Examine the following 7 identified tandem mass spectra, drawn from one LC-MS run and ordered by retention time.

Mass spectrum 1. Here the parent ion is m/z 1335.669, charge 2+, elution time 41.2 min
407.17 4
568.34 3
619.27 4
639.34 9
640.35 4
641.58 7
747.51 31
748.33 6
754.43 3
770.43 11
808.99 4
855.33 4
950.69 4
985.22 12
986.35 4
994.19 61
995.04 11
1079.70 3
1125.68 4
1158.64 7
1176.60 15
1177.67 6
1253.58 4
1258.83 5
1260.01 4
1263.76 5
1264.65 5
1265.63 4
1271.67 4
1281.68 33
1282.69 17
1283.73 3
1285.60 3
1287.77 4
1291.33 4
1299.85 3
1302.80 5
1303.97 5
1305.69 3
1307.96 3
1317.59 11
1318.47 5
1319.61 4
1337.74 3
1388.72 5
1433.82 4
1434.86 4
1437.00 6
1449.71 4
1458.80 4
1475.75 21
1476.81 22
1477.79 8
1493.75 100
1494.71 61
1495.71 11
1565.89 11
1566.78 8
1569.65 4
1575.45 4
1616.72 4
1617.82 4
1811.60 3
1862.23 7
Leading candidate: AAQALLDSPPPDPDAGNREDLTHLR at M+1
Probability correct: 0.90
What each peak is:
m/z 1493.75: y13
m/z 1494.71: y13 isotope
m/z 994.19: y18^2
m/z 1281.68: y11
m/z 747.51: y13^2
m/z 1476.81: y13-NH3
m/z 1475.75: y13-H2O
m/z 1282.69: y11 isotope
m/z 1176.60: b12
m/z 985.22: y18-H2O^2
m/z 770.43: b8
m/z 639.34: y5
m/z 1477.79: y13-NH3 isotope
m/z 1158.64: b12-H2O
m/z 1177.67: b12 isotope
m/z 1388.72: b14
m/z 950.69: y17^2
m/z 407.17: y3-H2O
m/z 640.35: y5 isotope
m/z 1299.85: y24^2
m/z 568.34: b6
m/z 754.43: y6

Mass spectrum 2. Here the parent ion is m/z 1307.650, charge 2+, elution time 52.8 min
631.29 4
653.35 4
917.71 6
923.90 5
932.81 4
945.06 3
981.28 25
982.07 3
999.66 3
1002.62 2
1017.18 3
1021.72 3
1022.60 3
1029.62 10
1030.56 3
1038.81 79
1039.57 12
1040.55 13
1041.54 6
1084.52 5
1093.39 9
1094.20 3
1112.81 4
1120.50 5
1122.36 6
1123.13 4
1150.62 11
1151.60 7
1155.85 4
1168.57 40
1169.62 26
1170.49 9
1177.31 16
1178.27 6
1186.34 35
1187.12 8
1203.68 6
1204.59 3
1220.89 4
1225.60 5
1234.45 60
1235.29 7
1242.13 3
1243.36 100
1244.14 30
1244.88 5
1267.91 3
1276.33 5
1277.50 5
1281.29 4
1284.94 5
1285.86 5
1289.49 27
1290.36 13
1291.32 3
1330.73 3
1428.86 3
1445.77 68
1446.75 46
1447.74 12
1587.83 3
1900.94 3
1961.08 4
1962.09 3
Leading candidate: LEGEREVTLGFVDLMRDDYVEK at M+1
Probability correct: 0.99
What each peak is:
m/z 1038.81: b18^2
m/z 1445.77: b13
m/z 1234.45: b21^2
m/z 1446.75: b13 isotope
m/z 1168.57: y9
m/z 1186.34: y20^2
m/z 1169.62: y9 isotope
m/z 981.28: b17^2
m/z 1177.31: y20-H2O^2
m/z 1150.62: y9-H2O
m/z 1029.62: b18-H2O^2
m/z 1093.39: y18^2
m/z 1203.68: a11
m/z 1084.52: b10
m/z 1961.08: b17
m/z 653.35: y5
m/z 1962.09: b17 isotope
m/z 999.66: a9
m/z 1330.73: b12

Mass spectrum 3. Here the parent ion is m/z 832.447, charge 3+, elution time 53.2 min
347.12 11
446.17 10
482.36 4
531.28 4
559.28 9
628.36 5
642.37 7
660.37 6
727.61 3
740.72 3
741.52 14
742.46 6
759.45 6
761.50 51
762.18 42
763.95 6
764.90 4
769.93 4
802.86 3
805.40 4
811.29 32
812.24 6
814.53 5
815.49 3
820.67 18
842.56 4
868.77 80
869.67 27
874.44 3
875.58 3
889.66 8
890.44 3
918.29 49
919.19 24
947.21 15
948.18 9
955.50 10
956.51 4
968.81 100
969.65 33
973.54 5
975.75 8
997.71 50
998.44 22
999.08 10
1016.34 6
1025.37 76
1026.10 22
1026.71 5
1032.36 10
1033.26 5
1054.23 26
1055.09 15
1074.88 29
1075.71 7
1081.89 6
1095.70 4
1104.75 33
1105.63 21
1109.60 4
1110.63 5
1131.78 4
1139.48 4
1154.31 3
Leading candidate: C[Carbamidomethyl]GEVLTVDVPPEVSGIDLTPLKR at M+1
Probability correct: 0.99
What each peak is:
m/z 968.81: y18^2
m/z 868.77: y16^2
m/z 1025.37: y19^2
m/z 761.50: y14^2
m/z 918.29: y17^2
m/z 811.29: y15^2
m/z 1074.88: y20^2
m/z 347.12: b3
m/z 446.17: b4
m/z 955.50: y8 or b9-H2O
m/z 559.28: b5
m/z 642.37: b6-H2O
m/z 759.45: b7
m/z 660.37: b6
m/z 973.54: b9
m/z 842.56: y7
m/z 874.44: b8
m/z 727.61: y6

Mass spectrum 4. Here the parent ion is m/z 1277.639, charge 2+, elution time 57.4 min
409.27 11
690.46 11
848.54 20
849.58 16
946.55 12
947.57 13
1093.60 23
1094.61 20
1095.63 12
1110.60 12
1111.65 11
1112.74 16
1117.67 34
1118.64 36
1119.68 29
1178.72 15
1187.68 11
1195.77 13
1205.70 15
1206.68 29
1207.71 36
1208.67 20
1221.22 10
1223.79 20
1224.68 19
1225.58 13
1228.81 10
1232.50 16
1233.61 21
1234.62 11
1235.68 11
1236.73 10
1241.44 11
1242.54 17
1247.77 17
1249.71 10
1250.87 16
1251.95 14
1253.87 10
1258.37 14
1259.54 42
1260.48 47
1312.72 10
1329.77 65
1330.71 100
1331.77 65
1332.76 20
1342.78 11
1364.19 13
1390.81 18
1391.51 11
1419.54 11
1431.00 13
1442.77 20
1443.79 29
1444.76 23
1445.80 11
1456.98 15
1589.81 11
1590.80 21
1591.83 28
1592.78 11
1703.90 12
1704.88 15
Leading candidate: NTYGVWELFLPDGPDGTPAIPHR at M+2
Probability correct: 0.85
What each peak is:
m/z 1329.77: y13
m/z 1117.67: y11
m/z 1206.68: b10-NH3
m/z 1093.60: b9-NH3
m/z 1094.61: b9-NH3 isotope
m/z 848.54: y8
m/z 1223.79: b10
m/z 1442.77: y14
m/z 1224.68: b10 isotope
m/z 1205.70: b10-H2O
m/z 1704.88: b15
m/z 1195.77: a10
m/z 1110.60: b9
m/z 946.55: b8-NH3 or y9-NH3
m/z 690.46: y6
m/z 1589.81: b14 or y15
m/z 409.27: y3
m/z 1312.72: y13-NH3

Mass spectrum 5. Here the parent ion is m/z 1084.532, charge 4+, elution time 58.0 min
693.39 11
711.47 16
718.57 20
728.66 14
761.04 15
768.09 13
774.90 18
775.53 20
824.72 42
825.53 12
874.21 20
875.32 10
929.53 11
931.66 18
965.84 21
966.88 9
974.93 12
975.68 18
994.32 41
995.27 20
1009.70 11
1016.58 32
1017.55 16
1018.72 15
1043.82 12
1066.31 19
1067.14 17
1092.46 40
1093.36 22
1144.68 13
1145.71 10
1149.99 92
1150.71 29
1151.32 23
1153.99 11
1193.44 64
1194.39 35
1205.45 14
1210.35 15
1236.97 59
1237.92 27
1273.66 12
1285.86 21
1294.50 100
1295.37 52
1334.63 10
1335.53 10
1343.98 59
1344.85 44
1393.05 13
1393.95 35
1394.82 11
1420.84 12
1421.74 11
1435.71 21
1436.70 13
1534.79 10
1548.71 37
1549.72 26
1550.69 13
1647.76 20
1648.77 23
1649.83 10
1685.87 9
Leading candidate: YVEDSPEHSYDLIVVDSSDPVGPAEVLFEKPFFEALHR at M+2
Probability correct: 0.90
What each peak is:
m/z 1294.50: y23^2
m/z 1149.99: y20^2
m/z 1193.44: y21^2
m/z 1236.97: y22^2
m/z 1343.98: y24^2
m/z 824.72: b14^2 or y22^3
m/z 994.32: y17^2
m/z 1092.46: y19^2
m/z 1548.71: b13
m/z 1016.58: y8
m/z 1549.72: b13 isotope
m/z 1648.77: b14 isotope
m/z 1435.71: b12
m/z 718.57: b12^2
m/z 874.21: b15^2
m/z 1647.76: b14
m/z 931.66: b16^2
m/z 774.90: b13^2
m/z 1017.55: y8 isotope
m/z 728.66: y19^3
m/z 1436.70: b12 isotope
m/z 1144.68: y9
m/z 974.93: b17^2
m/z 1043.82: y18^2
m/z 1273.66: y10
m/z 1420.84: y11
m/z 1421.74: y11 isotope
m/z 929.53: y25^3 or a8
m/z 1145.71: y9 isotope

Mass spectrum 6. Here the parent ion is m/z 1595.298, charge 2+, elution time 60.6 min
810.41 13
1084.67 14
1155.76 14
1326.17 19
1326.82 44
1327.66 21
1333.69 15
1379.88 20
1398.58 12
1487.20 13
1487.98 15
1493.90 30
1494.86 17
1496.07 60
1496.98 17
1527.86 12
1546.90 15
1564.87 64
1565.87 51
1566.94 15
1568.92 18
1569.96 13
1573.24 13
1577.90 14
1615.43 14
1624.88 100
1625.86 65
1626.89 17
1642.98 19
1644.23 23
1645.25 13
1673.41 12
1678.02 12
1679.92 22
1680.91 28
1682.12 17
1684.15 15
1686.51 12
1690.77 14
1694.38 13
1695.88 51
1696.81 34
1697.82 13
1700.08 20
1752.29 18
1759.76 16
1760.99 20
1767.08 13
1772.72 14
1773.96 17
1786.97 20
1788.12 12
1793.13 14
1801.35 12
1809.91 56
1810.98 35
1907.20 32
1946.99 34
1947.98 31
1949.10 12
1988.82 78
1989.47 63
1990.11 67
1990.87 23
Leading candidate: VVPLFETLDDLHNAPGTMTTLLGNDWYR at M+1
Probability correct: 0.90
What each peak is:
m/z 1624.88: y14
m/z 1625.86: y14 isotope
m/z 1564.87: b14
m/z 1496.07: y26^2
m/z 1809.91: y16
m/z 1695.88: y15
m/z 1565.87: b14 isotope
m/z 1810.98: y16 isotope
m/z 1946.99: y17
m/z 1696.81: y15 isotope
m/z 1947.98: y17 isotope
m/z 1493.90: b13
m/z 1379.88: b12
m/z 1494.86: b13 isotope
m/z 1546.90: b14-H2O
m/z 810.41: y6
m/z 1527.86: y13

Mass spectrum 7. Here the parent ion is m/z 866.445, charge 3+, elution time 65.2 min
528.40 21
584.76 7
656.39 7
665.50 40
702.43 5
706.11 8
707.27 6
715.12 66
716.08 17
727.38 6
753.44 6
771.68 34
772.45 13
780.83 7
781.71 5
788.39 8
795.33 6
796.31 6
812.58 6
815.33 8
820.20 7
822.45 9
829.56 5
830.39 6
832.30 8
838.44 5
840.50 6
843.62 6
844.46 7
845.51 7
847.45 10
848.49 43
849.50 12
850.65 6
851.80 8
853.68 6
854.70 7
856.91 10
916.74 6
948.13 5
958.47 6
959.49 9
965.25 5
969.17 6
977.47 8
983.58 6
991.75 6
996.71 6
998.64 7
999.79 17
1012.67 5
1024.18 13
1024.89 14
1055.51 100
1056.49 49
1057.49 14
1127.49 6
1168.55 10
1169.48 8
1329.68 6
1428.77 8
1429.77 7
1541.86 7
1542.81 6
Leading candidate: ETAAQLLSEALMAVLPGLDANDEPK at M+1
Probability correct: 0.90
What each peak is:
m/z 1055.51: y10
m/z 715.12: b14^2
m/z 1056.49: y10 isotope
m/z 848.49: b17^2
m/z 665.50: b13^2
m/z 771.68: b15^2
m/z 528.40: y10^2
m/z 1168.55: y11
m/z 788.39: y7
m/z 706.11: b14-H2O^2
m/z 1169.48: y11 isotope
m/z 1428.77: b14
m/z 1541.86: b15
m/z 584.76: y11^2
m/z 1429.77: b14 isotope
m/z 820.20: b16^2
m/z 1542.81: b15 isotope
m/z 1329.68: b13
m/z 958.47: y9
m/z 1127.49: b11
m/z 727.38: b7

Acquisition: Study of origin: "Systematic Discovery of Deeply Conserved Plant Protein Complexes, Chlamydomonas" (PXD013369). The origin of the sample is Chlamydomonas reinhardtii. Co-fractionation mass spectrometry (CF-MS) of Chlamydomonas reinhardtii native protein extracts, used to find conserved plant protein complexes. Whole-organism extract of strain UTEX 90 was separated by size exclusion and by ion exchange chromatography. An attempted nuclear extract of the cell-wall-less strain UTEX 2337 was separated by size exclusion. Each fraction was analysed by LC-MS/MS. Sample details: run type: fraction series; material: whole cells; fraction: 50. Enzymatic digestion was performed using trypsin. Fragmented using CID. Fragments were measured at unit resolution, so match them within 0.5 m/z.